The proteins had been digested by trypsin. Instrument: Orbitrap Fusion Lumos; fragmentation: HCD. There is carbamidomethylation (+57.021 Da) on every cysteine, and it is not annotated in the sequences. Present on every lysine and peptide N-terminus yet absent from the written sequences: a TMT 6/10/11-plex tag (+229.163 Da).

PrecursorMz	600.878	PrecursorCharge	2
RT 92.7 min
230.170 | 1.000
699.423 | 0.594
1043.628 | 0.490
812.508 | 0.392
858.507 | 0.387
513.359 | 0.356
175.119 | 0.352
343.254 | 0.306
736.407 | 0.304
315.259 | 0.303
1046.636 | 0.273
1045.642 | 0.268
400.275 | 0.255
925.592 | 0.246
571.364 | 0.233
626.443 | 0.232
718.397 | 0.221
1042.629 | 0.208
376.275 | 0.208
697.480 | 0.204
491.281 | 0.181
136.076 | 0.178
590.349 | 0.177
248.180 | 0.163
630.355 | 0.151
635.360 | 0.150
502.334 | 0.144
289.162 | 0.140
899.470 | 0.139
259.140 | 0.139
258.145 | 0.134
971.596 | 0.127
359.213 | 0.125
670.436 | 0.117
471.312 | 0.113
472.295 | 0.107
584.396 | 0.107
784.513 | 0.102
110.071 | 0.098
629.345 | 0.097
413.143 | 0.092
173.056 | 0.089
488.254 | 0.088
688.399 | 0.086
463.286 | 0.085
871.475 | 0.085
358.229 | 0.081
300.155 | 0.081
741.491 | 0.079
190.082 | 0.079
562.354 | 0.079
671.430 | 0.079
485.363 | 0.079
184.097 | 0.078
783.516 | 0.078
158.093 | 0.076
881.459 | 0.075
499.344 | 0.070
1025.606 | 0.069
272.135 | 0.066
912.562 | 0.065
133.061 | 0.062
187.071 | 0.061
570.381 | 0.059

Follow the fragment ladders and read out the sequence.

The precursor at m/z 600.878 with charge 2+ has a neutral mass of 1199.741 Da.

The y ladder begins at 19.018 (water plus a proton) and is read from the C-terminus:
y1 175.119: +156.101 = R
y? 502.334: +327.215 = a gap of unknown composition
y? 688.399: +186.065 = a gap that fits W, or A + D, or E + G (order open)
y? 858.507: +170.108 = a gap that fits A + V, or G + L/I (order open)
Last y ion to whole peptide (MH+): 342.24 = L/I with the terminal +229.16

Here is the b series, read from the N-terminus and starting from a proton (1.007):
b1 343.254: +342.247 = L/I with the terminal +229.16
b2 400.275: +57.021 = G
b3 513.359: +113.084 = L/I
b4 570.381: +57.022 = G
b5 699.423: +129.042 = E
b6 812.508: +113.085 = L/I
b7 925.592: +113.084 = L/I
From the last b ion up to MH+ less water: 257.15 = a gap that fits R + T (order open)

From b 925.592, y 175.119 and the neutral mass: 101.05 = T

Match = IGIGELITR, mass (calc.) = 1199.744 Da. These steps cannot tell L from I.

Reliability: 99%
Identified fragments: 158.093 -> y1-NH3; 175.119 -> y1; 230.170 -> intact tag; 259.140 -> y2-NH3; 300.155 -> int. IGE; 315.259 -> a1; 343.254 -> b1; 400.275 -> b2; 485.363 -> a3; 502.334 -> y4; 513.359 -> b3; 570.381 -> b4; 671.430 -> a5; 688.399 -> y6; 699.423 -> b5; 784.513 -> a6; 812.508 -> b6; 858.507 -> y8; 925.592 -> b7